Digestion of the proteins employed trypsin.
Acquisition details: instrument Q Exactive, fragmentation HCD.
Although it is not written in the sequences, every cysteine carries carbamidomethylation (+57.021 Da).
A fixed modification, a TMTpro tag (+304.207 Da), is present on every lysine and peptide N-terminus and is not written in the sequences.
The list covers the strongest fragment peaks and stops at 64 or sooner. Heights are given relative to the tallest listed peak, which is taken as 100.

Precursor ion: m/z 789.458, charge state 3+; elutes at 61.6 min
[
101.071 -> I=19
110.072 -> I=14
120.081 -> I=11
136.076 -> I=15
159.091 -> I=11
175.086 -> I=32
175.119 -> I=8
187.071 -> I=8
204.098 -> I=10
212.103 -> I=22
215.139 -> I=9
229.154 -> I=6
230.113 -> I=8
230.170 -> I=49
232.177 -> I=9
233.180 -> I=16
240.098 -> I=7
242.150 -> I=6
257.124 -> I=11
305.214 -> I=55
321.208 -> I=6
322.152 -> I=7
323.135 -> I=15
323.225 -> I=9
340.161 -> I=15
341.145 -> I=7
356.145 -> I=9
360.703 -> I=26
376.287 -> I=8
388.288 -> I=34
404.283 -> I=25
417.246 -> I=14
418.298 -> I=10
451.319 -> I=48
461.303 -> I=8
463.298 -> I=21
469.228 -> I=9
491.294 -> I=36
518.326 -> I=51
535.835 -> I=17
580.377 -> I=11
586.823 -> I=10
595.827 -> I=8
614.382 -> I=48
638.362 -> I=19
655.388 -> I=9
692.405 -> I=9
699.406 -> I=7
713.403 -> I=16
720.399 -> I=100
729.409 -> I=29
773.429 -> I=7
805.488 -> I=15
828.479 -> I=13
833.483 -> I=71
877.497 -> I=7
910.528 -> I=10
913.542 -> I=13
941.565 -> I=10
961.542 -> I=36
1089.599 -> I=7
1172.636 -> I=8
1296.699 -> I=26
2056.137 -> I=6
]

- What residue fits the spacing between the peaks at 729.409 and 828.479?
  A difference of 99.070 is observed; it matches valine (V), residue mass 99.068.

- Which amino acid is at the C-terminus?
  Lysine, K.

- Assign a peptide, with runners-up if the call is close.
  WFKPEELVDYK
Certainty: 99%

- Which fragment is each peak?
  451.32 y1, 614.38 y2, 729.41 y3, 828.48 y4, 941.57 y5, 1296.70 y8, 491.29 b1, 638.36 b2, 535.84 b3(2+), 713.40 b6(2+), 463.30 a1, 356.15 int PEE, 469.23 int PEEL, 120.08 immonium F, 136.08 immonium Y, 159.09 immonium W, 305.21 tag ion

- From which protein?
  Nucleoside diphosphate kinase B (NME2, P22392), residues 133 to 143.